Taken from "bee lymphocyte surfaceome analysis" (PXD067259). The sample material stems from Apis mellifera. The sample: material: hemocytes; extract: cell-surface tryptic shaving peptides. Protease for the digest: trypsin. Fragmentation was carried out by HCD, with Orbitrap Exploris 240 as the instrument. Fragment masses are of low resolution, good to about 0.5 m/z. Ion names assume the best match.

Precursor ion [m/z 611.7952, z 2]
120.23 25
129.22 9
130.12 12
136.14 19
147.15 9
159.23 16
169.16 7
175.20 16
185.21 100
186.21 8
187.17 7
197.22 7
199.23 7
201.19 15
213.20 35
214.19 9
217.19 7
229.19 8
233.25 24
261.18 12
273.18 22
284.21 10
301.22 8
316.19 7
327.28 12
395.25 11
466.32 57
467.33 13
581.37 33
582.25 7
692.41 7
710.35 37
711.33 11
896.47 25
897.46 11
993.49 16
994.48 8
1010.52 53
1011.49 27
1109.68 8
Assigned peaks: y1 at 175.20, y3 at 395.25, y4 at 466.32, y5 at 581.37, y6 at 710.35, y7 at 896.47, y8 at 1010.52, y9 at 1109.68, b2 at 213.20, b3 at 327.28, y6-H2O at 692.41, y8-NH3 at 993.49, a2 at 185.21, Y immonium at 136.14, W immonium at 159.23, y4+i at 467.33, y5+i at 582.25, y6+i at 711.33, y7+i at 897.46, y8-NH3+i at 994.48, y8+i at 1011.49
Peptide call: LVNWEDAGYR [0.99]
Mods: none
Monoisotopic mass: 1221.5778 Da
Backbone bonds with an ion: 8 of 9
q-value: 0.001
Organism: Apis mellifera
Observed mass: 1221.576 Da
Order not shown by the fragments: G8-Y9